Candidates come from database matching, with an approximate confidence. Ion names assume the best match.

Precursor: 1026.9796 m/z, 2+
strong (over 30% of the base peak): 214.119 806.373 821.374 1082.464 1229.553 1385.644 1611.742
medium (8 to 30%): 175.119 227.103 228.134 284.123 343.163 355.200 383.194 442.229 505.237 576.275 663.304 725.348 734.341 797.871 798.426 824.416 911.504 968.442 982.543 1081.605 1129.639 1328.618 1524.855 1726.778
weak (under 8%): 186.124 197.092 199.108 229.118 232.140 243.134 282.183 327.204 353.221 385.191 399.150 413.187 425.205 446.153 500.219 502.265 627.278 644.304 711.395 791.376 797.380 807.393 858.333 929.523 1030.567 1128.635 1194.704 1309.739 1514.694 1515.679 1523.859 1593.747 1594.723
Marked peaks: 175.119 -> y1+ +R; 505.237 -> y5+; 576.275 -> y6+ +A; 663.304 -> y7+ +S; 734.341 -> y8+ +A; 821.374 -> y9+ +S; 968.442 -> y10+ +F; 1229.553 -> y12+ +FN; 1328.618 -> y13+ +V; 1385.644 -> y14+ +G; 1514.694 -> y15+ +E; 1611.742 -> y16+ +P; 806.373 -> y16++; 1726.778 -> y17+ +D; 214.119 -> b2+ +VN; 327.204 -> b3+ +L; 442.229 -> b4+ +D; 725.348 -> b7+ +PEG; 824.416 -> b8+ +V; 1594.723 -> y16-NH3+; 197.092 -> b2-NH3+; 425.205 -> b4-NH3+; 807.393 -> b8-NH3+; 186.124 -> a2+; 199.108 -> int PE-CO; 227.103 -> int PE; 228.134 -> int NL; 229.118 -> int LD; 284.123 -> int PEG; 343.163 -> int NLD; 383.194 -> int PEGV; 399.150 -> int DPEG; 644.304 -> int PEGVFN
Interpretation: VNLDPEGVFNFSASAGTGDR [high]
Modified residues: none
Formula: C88H133N25O32
Error: -5.0 ppm
Explained intensity: 73%
Backbone bonds with an ion: 14 of 19
Taxon: Solanum lycopersicum

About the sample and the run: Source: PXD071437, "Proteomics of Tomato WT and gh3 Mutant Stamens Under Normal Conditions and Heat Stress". The specimen is from Solanum lycopersicum. The sample: strain: Micro-Tom; material: stamens from 10 mm floral buds. Digestion of the proteins employed trypsin. MS instrument: Q Exactive.